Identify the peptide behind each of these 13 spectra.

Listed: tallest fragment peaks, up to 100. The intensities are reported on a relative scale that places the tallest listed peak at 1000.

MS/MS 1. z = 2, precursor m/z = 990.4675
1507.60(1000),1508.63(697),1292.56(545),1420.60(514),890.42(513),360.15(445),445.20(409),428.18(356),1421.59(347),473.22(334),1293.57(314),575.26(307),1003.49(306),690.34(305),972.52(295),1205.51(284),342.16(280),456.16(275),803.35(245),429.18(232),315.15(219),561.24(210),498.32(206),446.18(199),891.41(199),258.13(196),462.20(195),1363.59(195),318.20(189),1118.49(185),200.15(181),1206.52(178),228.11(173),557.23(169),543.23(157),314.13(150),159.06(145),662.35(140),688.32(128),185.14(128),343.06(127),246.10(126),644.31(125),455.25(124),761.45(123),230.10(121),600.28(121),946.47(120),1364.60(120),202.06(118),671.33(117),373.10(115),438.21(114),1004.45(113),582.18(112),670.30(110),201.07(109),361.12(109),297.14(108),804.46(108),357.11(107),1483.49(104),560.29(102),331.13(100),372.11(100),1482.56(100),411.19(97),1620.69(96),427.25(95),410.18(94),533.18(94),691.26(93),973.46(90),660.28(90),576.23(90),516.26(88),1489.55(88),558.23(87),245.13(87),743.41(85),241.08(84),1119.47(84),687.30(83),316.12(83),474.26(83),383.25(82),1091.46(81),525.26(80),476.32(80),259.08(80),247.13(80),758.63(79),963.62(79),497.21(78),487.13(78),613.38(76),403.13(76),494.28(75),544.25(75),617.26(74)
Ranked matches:
#1 TGSNISGASSDISLDEQYK[Label:13C(6)15N(2)] [0.99]
Molecular formula: C75[13C]6H130N20[15N]2O35 | Bond coverage: 16 of 18 | Organism: Homo sapiens
Peak identities: 318.20: y2, 446.18: y3, 575.26: y4, 690.34: y5, 803.35: y6, 890.42: y7, 1003.49: y8, 1118.49: y9, 1205.51: y10, 1292.56: y11, 1363.59: y12, 1420.60: y13, 1507.60: y14, 1620.69: y15, 159.06: b2, 246.10: b3, 360.15: b4, 473.22: b5, 560.29: b6, 617.26: b7, 688.32: b8, 428.18: y3-H2O, 557.23: y4-H2O, 228.11: b3-H2O, 342.16: b4-H2O, 455.25: b5-H2O, 456.16: b5-NH3, 543.23: b6-NH3, 600.28: b7-NH3, 670.30: b8-H2O, 671.33: b8-NH3, 445.20: a5, 660.28: a8, 361.12: b4 isotope, 474.26: b5 isotope, 544.25: b6-NH3 isotope, 576.23: y4 isotope, 691.26: y5 isotope, 804.46: y6 isotope, 891.41: y7 isotope, 1004.45: y8 isotope, 1119.47: y9 isotope, 1206.52: y10 isotope, 1293.57: y11 isotope, 1364.60: y12 isotope, 1421.59: y13 isotope, 1508.63: y14 isotope

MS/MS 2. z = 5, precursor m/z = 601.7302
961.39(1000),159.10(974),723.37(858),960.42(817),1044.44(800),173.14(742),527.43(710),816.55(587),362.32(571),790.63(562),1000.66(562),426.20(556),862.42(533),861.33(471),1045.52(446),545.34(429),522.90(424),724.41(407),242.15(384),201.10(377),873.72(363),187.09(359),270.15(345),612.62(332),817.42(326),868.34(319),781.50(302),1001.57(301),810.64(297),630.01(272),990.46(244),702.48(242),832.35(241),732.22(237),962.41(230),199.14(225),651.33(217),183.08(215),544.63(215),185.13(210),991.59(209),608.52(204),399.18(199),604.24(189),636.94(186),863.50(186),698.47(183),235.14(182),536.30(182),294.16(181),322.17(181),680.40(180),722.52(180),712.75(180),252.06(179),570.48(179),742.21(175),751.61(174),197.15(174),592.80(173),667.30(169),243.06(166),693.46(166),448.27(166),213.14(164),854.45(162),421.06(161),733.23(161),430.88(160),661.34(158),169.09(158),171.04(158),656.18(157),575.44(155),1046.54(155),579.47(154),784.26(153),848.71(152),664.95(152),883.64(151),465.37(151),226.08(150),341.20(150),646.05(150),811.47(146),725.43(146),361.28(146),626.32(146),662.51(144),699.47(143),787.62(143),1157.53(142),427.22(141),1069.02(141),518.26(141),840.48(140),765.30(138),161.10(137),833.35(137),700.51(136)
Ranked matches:
#1 VTSVGNPTIK[Label:13C(6)15N(2)]PHSVPSHTLPSHPVTPSSK[Label:13C(6)15N(2)] [0.99]
Molecular formula: C120[13C]12H214N34[15N]4O41 | Bond coverage: 15 of 28 | Organism: Homo sapiens
Peak identities: 242.15: y2, 426.20: y4, 626.32: y6, 723.37: y7, 362.32: y7++, 430.88: y8++, 1044.44: y10, 522.90: y10++, 1157.53: y11, 579.47: y11++, 630.01: y12++, 698.47: y13++, 790.63: y15++, 883.64: y17++, 1000.66: y19++, 1069.02: y20++, 816.55: y23+++, 201.10: b2, 183.08: b2-H2O, 270.15: b3-H2O, 173.14: a2, 527.43: y15+++ or y5, 873.72: y25+++ or b17++, 427.22: y4 isotope, 724.41: y7 isotope, 1045.52: y10 isotope

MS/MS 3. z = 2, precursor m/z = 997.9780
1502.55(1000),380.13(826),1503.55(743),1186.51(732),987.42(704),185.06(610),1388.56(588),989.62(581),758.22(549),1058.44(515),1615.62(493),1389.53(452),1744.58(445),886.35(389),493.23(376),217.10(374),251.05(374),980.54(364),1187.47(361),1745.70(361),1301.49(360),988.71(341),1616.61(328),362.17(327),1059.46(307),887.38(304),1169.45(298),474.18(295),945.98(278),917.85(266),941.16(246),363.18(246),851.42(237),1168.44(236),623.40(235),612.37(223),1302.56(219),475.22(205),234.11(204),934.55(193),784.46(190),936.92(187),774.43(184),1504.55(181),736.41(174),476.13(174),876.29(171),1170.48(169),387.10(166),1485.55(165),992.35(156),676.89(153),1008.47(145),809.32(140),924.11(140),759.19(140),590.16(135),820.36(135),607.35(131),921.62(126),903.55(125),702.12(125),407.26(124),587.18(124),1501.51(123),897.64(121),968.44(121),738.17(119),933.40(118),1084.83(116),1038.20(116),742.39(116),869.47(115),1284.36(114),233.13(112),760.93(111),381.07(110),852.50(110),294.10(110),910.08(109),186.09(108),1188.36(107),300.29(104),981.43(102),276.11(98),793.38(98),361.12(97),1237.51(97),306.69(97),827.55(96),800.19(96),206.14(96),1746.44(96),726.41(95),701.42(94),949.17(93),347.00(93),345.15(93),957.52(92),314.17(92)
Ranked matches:
#1 NK[Label:13C(6)15N(2)]EINSDQATQGNISSDR[Label:13C(6)15N(4)] [0.99]
Molecular formula: C65[13C]12H129N21[15N]6O34 | Bond coverage: 16 of 17 | Organism: Homo sapiens
Peak identities: 185.06: y1, 387.10: y3, 474.18: y4, 587.18: y5, 701.42: y6, 758.22: y7, 886.35: y8, 987.42: y9, 1058.44: y10, 1186.51: y11, 1301.49: y12, 1388.56: y13, 1502.55: y14, 1615.62: y15, 1744.58: y16, 941.16: y17++, 251.05: b2, 380.13: b3, 493.23: b4, 607.35: b5, 809.32: b7, 1008.47: b9, 1237.51: b11, 1169.45: y11-NH3, 1485.55: y14-NH3, 233.13: b2-H2O, 234.11: b2-NH3, 362.17: b3-H2O, 590.16: b5-NH3, 988.71: parent-H2O++, 381.07: b3 isotope, 759.19: y7 isotope, 1059.46: y10 isotope, 1170.48: y11-NH3 isotope, 1187.47: y11 isotope, 1302.56: y12 isotope, 1389.53: y13 isotope, 1503.55: y14 isotope, 1616.61: y15 isotope, 1745.70: y16 isotope

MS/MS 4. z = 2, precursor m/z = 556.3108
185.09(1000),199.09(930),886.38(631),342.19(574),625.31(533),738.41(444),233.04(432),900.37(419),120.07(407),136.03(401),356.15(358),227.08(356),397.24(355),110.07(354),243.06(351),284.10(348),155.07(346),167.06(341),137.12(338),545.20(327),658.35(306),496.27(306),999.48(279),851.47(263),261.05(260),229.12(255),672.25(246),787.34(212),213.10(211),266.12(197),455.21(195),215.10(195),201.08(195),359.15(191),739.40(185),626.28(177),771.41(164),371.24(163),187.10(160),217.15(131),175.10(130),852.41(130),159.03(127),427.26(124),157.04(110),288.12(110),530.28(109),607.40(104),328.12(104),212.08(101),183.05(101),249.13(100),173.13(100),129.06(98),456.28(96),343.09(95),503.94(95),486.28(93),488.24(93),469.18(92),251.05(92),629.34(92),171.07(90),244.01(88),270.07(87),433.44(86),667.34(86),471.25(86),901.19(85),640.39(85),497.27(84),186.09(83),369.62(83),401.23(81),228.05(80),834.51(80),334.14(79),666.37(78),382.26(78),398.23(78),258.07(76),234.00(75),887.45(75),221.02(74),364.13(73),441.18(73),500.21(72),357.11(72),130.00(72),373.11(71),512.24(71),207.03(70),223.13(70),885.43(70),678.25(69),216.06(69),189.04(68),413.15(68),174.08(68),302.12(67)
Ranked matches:
#1 EMLIEVIEK[Label:13C(6)15N(2)] [0.99]
Molecular formula: C43[13C]6H86N8[15N]2O16S | Bond coverage: 7 of 8 | Organism: Homo sapiens
Peak identities: 155.07: y1, 284.10: y2, 397.24: y3, 496.27: y4, 625.31: y5, 738.41: y6, 851.47: y7, 261.05: b2, 266.12: y2-H2O, 243.06: b2-H2O, 356.15: b3-H2O, 469.18: b4-H2O, 233.04: a2, 398.23: y3 isotope, 497.27: y4 isotope, 626.28: y5 isotope, 739.40: y6 isotope, 852.41: y7 isotope

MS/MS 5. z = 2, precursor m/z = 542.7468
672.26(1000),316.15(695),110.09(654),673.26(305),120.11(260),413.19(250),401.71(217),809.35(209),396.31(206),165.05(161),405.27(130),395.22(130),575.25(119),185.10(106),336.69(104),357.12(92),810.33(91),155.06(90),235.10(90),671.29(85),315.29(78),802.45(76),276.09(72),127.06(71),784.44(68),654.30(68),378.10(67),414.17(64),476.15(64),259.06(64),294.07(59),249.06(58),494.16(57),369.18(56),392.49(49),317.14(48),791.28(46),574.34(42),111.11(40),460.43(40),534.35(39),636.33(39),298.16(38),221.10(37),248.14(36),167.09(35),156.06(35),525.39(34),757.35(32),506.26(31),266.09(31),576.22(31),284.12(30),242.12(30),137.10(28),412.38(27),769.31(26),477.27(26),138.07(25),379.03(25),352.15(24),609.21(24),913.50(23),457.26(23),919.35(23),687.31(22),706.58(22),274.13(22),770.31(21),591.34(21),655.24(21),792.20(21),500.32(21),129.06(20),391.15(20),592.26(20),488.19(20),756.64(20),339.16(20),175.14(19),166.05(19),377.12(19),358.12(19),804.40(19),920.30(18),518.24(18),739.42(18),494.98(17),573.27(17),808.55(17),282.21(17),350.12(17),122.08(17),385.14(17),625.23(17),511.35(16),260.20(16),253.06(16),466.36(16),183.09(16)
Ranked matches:
#1 FQHPGSDMR[Label:13C(6)15N(4)] [0.99]
Molecular formula: C39[13C]6H67N11[15N]4O14S | Bond coverage: 5 of 8 | Organism: Homo sapiens
Peak identities: 185.10: y1, 316.15: y2, 575.25: y5, 672.26: y6, 336.69: y6++, 809.35: y7, 405.27: y7++, 276.09: b2, 413.19: b3, 769.31: b7, 167.09: y1-H2O, 298.16: y2-H2O, 791.28: y7-H2O, 919.35: y8-H2O, 259.06: b2-NH3, 395.22: b3-H2O, 636.33: b6-H2O, 248.14: a2, 396.31: y7-H2O++ or b3-NH3, 110.09: imm. H, 576.22: y5 isotope, 673.26: y6 isotope, 792.20: y7-H2O isotope, 810.33: y7 isotope

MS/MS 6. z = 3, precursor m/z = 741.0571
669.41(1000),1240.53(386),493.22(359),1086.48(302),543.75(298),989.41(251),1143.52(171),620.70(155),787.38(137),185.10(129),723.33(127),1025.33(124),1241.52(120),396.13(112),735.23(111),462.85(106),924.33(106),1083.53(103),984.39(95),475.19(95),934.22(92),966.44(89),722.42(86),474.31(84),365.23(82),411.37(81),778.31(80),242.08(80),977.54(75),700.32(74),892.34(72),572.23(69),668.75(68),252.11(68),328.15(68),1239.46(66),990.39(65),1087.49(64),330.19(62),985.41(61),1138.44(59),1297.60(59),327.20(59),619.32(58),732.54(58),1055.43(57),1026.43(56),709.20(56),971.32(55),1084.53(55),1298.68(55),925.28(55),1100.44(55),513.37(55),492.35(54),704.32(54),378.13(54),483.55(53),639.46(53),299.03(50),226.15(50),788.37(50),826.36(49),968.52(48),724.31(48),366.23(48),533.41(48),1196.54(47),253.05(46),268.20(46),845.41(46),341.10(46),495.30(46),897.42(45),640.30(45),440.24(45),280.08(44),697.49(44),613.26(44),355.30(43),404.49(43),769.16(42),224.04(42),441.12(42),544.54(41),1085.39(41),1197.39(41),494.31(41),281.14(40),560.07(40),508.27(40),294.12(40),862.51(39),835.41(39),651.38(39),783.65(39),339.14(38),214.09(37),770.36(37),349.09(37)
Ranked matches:
#1 R[Label:13C(6)15N(4)]LIDSSGSASVLTHSSSGNSLK[Label:13C(6)15N(2)] [0.99]
Molecular formula: C78[13C]12H155N23[15N]6O35 | Bond coverage: 12 of 21 | Organism: Homo sapiens
Peak identities: 268.20: y2, 613.26: y6, 700.32: y7, 787.38: y8, 924.33: y9, 462.85: y9++, 1025.33: y10, 1138.44: y11, 619.32: y12++, 280.08: b2, 826.36: b8, 897.42: b9, 984.39: b10, 493.22: b10++, 1083.53: b11, 1196.54: b12, 1297.60: b13, 934.22: b19++, 977.54: b20++, 722.42: b7-NH3, 966.44: b10-H2O, 252.11: a2, 365.23: a3, 735.23: parent-H2O+++, 788.37: y8 isotope, 925.28: y9 isotope, 985.41: b10 isotope, 1026.43: y10 isotope, 1084.53: b11 isotope, 1197.39: b12 isotope, 1298.68: b13 isotope

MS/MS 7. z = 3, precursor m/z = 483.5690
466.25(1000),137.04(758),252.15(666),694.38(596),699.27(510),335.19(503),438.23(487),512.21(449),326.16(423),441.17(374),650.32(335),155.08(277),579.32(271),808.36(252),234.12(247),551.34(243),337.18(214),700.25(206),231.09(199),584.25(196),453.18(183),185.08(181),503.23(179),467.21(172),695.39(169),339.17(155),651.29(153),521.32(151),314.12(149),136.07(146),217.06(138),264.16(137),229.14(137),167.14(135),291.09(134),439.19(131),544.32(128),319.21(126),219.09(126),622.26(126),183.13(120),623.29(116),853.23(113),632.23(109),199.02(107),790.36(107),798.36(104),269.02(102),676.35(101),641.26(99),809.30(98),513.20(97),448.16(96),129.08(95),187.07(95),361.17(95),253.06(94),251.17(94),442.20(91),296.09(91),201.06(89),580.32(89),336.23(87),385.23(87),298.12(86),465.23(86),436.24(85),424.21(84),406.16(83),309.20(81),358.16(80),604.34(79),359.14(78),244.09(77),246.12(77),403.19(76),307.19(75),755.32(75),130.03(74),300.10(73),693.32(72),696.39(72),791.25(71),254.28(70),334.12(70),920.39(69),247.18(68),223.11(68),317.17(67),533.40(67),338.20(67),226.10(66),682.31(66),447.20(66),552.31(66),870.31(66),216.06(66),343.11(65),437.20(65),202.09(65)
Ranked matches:
#1 R[Label:13C(6)15N(4)]PAMLDNEADGNK[Label:13C(6)15N(2)] [0.99]
Molecular formula: C45[13C]12H95N13[15N]6O22S | Bond coverage: 11 of 12 | Organism: Homo sapiens
Peak identities: 155.08: y1, 269.02: y2, 326.16: y3, 441.17: y4, 512.21: y5, 641.26: y6, 755.32: y7, 870.31: y8, 264.16: b2, 335.19: b3, 466.25: b4, 579.32: b5, 694.38: b6, 808.36: b7, 137.04: y1-H2O, 251.17: y2-H2O, 252.15: y2-NH3, 424.21: y4-NH3, 246.12: b2-H2O, 317.17: b3-H2O, 448.16: b4-H2O, 676.35: b6-H2O, 790.36: b7-H2O, 920.39: b8-NH3, 307.19: a3, 438.23: a4, 551.34: a5, 442.20: y4 isotope, 467.21: b4 isotope, 513.20: y5 isotope, 580.32: b5 isotope, 695.39: b6 isotope, 791.25: b7-H2O isotope, 809.30: b7 isotope

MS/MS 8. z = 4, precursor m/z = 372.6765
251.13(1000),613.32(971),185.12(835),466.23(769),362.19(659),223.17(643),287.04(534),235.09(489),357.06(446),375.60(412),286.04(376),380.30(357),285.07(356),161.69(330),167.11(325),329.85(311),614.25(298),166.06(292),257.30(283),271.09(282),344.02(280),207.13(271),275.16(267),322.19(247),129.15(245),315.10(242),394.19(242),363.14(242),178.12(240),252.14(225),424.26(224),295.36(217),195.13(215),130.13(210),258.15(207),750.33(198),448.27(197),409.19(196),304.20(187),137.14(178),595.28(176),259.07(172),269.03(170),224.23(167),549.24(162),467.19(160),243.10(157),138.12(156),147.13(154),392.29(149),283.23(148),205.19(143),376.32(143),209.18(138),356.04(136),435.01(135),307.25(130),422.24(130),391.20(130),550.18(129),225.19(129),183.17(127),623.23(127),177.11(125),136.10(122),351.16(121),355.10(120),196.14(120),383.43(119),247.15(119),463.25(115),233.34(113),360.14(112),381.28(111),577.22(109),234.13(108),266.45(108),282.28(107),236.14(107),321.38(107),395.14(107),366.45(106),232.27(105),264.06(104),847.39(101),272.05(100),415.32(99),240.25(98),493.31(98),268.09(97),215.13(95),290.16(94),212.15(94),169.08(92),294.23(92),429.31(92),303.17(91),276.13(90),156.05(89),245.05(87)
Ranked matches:
#1 HLEM[Oxidation]NPHFGSHR[Label:13C(6)15N(4)] [0.99]
Molecular formula: C57[13C]6H92N18[15N]4O18S | Bond coverage: 9 of 11 | Organism: Homo sapiens
Peak identities: 185.12: y1, 322.19: y2, 161.69: y2++, 409.19: y3, 466.23: y4, 613.32: y5, 750.33: y6, 375.60: y6++, 847.39: y7, 424.26: y7++, 251.13: b2, 380.30: b3, 167.11: y1-H2O, 304.20: y2-H2O, 391.20: y3-H2O, 448.27: y4-H2O, 595.28: y5-H2O, 362.19: b3-H2O, 623.23: b5-H2O, 223.17: a2, 381.28: b3 isotope, 467.19: y4 isotope, 614.25: y5 isotope

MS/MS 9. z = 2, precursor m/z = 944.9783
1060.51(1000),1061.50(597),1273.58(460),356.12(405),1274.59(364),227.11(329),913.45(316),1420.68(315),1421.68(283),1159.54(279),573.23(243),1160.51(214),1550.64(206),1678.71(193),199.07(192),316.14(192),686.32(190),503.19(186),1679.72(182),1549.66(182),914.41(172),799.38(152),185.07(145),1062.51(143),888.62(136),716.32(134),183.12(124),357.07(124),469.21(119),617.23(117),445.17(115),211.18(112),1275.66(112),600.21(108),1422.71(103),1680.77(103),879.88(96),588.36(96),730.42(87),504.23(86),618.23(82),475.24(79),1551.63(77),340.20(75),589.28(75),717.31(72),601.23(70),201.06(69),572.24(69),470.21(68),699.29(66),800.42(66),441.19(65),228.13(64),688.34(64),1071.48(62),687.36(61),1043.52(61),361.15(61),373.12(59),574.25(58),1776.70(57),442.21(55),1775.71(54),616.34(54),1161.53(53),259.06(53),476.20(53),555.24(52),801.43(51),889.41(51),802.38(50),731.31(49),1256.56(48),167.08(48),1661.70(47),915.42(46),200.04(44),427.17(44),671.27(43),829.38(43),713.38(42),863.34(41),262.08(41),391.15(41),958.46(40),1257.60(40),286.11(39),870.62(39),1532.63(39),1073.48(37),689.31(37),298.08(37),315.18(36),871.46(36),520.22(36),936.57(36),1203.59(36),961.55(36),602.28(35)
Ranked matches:
#1 IPEEFNVFNLIQEMR[Label:13C(6)15N(4)] [0.99]
Molecular formula: C79[13C]6H131N17[15N]4O25S | Bond coverage: 14 of 14 | Organism: Homo sapiens
Peak identities: 185.07: y1, 316.14: y2, 445.17: y3, 573.23: y4, 686.32: y5, 799.38: y6, 913.45: y7, 1060.51: y8, 1159.54: y9, 1273.58: y10, 1420.68: y11, 1549.66: y12, 1678.71: y13, 888.62: y14++, 211.18: b2, 340.20: b3, 469.21: b4, 616.34: b5, 730.42: b6, 829.38: b7, 1203.59: b10, 167.08: y1-H2O, 298.08: y2-H2O, 427.17: y3-H2O, 555.24: y4-H2O, 1043.52: y8-NH3, 1256.56: y10-NH3, 1532.63: y12-NH3, 1661.70: y13-NH3, 713.38: b6-NH3, 958.46: b8-H2O, 1073.48: b9-NH3, 183.12: a2, 441.19: a4, 588.36: a5, 574.25: y4 isotope, 687.36: y5 isotope, 731.31: b6 isotope, 800.42: y6 isotope, 914.41: y7 isotope, 1061.50: y8 isotope, 1160.51: y9 isotope, 1257.60: y10-NH3 isotope, 1274.59: y10 isotope, 1421.68: y11 isotope, 1550.64: y12 isotope, 1679.72: y13 isotope

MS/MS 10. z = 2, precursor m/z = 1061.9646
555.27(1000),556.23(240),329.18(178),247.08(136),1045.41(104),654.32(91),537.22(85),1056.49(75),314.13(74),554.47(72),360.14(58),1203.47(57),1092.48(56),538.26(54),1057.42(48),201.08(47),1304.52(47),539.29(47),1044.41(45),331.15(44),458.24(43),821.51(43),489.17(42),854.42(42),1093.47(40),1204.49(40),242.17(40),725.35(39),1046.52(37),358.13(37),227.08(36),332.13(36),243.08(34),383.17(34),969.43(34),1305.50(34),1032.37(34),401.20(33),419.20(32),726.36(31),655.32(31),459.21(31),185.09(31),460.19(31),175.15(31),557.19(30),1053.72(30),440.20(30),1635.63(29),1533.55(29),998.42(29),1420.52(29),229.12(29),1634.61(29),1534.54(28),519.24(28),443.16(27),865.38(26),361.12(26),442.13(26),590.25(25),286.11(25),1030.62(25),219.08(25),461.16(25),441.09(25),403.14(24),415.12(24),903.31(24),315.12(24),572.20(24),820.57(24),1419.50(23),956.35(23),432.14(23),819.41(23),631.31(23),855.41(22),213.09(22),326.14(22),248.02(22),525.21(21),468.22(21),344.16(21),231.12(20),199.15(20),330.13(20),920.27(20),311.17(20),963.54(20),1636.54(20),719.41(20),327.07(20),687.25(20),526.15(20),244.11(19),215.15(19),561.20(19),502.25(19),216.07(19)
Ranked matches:
#1 MDIETNDTFSDEAVPESSK[Label:13C(6)15N(2)] [0.99]
Molecular formula: C81[13C]6H135N19[15N]2O38S | Bond coverage: 15 of 18 | Organism: Homo sapiens
Peak identities: 242.17: y2, 329.18: y3, 458.24: y4, 555.27: y5, 654.32: y6, 725.35: y7, 854.42: y8, 969.43: y9, 1056.49: y10, 1203.47: y11, 1304.52: y12, 247.08: b2, 360.14: b3, 489.17: b4, 590.25: b5, 819.41: b7, 920.27: b8, 311.17: y3-H2O, 440.20: y4-H2O, 537.22: y5-H2O, 229.12: b2-H2O, 572.20: b5-H2O, 687.25: b6-NH3, 903.31: b8-NH3, 219.08: a2, 556.23: y5 isotope, 655.32: y6 isotope, 855.41: y8 isotope, 1057.42: y10 isotope, 1204.49: y11 isotope, 1305.50: y12 isotope

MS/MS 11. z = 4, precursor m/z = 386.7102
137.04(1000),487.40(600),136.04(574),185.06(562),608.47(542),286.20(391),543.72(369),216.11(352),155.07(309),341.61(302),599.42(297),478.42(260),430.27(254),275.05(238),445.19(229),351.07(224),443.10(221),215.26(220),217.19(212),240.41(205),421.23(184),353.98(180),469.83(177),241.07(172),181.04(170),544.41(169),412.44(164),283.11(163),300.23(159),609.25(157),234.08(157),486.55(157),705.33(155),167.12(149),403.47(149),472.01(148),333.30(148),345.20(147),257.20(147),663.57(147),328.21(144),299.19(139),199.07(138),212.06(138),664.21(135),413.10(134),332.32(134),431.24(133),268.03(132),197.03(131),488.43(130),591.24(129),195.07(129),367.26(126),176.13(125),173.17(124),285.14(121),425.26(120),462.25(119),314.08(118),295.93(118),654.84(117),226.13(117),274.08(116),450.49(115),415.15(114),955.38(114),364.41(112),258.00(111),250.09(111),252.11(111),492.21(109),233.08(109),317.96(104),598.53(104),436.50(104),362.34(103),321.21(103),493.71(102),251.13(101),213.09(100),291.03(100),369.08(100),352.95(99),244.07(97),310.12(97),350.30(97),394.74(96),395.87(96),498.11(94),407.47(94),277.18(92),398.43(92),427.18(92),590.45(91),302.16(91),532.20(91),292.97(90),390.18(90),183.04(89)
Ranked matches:
#1 LSQEINK[Label:13C(6)15N(2)]NEER[Label:13C(6)15N(4)]R[Label:13C(6)15N(4)] [0.99]
Molecular formula: C43[13C]18H106N12[15N]10O23 | Bond coverage: 4 of 11 | Organism: Homo sapiens
Peak identities: 185.06: y1, 487.40: y7++, 543.72: y8++, 608.47: y9++, 286.20: b5++, 173.17: a2, 430.27: y6++ or a4

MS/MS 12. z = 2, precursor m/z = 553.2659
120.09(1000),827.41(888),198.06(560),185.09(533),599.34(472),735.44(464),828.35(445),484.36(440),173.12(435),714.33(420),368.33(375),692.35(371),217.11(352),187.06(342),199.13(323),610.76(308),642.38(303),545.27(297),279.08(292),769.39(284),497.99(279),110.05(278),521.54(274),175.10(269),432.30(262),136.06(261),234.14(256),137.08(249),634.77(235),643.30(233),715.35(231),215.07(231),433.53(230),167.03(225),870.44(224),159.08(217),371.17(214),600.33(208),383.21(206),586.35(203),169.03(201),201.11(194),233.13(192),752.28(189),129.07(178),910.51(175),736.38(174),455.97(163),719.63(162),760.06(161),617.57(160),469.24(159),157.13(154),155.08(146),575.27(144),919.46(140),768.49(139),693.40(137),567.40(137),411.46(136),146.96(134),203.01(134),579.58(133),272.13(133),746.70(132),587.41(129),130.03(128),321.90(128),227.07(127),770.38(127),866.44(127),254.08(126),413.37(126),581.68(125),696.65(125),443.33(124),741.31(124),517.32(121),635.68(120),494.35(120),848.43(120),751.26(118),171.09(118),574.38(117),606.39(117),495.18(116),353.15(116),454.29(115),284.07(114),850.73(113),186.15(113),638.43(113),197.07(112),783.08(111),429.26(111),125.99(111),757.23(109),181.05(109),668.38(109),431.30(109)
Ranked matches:
#1 M[Oxidation]MLDDIVSR[Label:13C(6)15N(4)] [0.85]
#2 MM[Oxidation]LDDIVSR[Label:13C(6)15N(4)] [0.10]
The doubt is over which residue is modified.
Molecular formula: C38[13C]6H78N8[15N]4O16S2 | Bond coverage: 7 of 8 | Organism: Homo sapiens
Peak identities, taking the likeliest candidate: 185.09: y1, 272.13: y2, 371.17: y3, 484.36: y4, 599.34: y5, 714.33: y6, 827.41: y7, 279.08: b2, 735.44: b6, 120.09: a1, 600.33: y5 isotope, 715.35: y6 isotope, 736.38: b6 isotope, 828.35: y7 isotope

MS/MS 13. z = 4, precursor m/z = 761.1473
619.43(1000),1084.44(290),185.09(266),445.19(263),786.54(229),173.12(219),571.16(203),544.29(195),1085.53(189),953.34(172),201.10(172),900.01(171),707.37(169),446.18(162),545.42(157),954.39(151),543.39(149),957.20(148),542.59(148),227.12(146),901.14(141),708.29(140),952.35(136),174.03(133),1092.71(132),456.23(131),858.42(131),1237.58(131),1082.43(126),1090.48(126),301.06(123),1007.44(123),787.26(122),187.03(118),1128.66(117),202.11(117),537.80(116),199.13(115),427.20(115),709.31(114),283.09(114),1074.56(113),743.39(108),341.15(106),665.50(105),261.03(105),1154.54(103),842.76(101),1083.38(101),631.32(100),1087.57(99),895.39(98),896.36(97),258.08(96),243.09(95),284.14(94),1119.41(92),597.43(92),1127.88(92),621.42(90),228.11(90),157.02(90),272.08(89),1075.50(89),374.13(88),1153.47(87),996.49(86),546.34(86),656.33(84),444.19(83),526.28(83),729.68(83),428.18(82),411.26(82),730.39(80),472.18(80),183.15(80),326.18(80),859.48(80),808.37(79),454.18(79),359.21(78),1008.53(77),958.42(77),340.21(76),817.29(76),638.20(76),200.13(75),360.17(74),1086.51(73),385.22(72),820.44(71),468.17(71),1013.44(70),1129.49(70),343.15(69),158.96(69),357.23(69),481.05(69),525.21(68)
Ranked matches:
#1 NSVMELIANGTLNILEEENHIK[Label:13C(6)15N(2)]DALSR[Label:13C(6)15N(4)] [0.99]
Molecular formula: C116[13C]12H215N31[15N]6O45S | Bond coverage: 13 of 26 | Organism: Homo sapiens
Peak identities: 185.09: y1, 272.08: y2, 385.22: y3, 456.23: y4, 571.16: y5, 707.37: y6, 820.44: y7, 786.54: y13++, 900.01: y15++, 638.20: y16+++, 1092.71: y19++, 301.06: b3, 787.26: b7, 858.42: b8, 283.09: b3-H2O, 859.48: b8 isotope

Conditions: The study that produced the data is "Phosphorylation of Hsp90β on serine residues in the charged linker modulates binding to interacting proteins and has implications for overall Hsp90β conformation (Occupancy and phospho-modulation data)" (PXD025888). The sample was obtained from Homo sapiens. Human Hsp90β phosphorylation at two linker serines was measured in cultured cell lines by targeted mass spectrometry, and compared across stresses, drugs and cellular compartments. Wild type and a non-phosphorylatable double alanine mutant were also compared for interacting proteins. Spectra from Orbitrap Fusion. Fragment tolerance: 0.5 m/z.